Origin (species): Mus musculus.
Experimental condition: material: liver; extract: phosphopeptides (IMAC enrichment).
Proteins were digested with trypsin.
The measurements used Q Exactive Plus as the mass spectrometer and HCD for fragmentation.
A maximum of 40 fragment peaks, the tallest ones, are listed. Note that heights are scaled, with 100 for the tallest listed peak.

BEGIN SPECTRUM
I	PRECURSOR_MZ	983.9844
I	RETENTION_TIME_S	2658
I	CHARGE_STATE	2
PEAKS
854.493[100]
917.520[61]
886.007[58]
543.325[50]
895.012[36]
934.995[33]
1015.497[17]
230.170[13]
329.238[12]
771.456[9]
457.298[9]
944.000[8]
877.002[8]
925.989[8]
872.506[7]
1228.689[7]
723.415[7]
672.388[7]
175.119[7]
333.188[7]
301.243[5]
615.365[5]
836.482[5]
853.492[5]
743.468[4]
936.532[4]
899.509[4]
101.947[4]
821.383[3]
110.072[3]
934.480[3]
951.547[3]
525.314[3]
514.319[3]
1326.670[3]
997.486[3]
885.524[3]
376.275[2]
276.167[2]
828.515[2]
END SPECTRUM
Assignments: y1 +R = 175.119; y2 +T = 276.167; y3 +G = 333.188; y5 +PL = 543.325; y9 = 1015.497; b1 +[+229.1629]-V = 329.238; b2 +Q = 457.298; b3 +G = 514.319; b4 +T = 615.365; b5 +G = 672.388; b6 +V = 771.456; y5-H2O = 525.314; y7-H3PO4 = 723.415; y9-H3PO4 = 917.520; y9-H2O = 997.486; b7-H3PO4 = 854.493; b8-H3PO4 = 951.547; b11-H3PO4 = 1326.670; a1 = 301.243; precursor-H3PO4 2+ = 934.995; whole tag = 230.170
Sequence: [+229.1629]-VQGTGVT[+79.9663]PPPT[+79.9663]PLGTR
P(correct): 99%
PTMs: a TMT 6/10/11-plex tag on the N-terminus, phosphorylation on T7 and phosphorylation on T11; Mass error: +0.7 ppm; Share of listed intensity explained: 67%; Bonds covered: 11 of 15; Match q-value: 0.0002; Species: Mus musculus; Order not shown by the fragments: P8-T11, P12-L13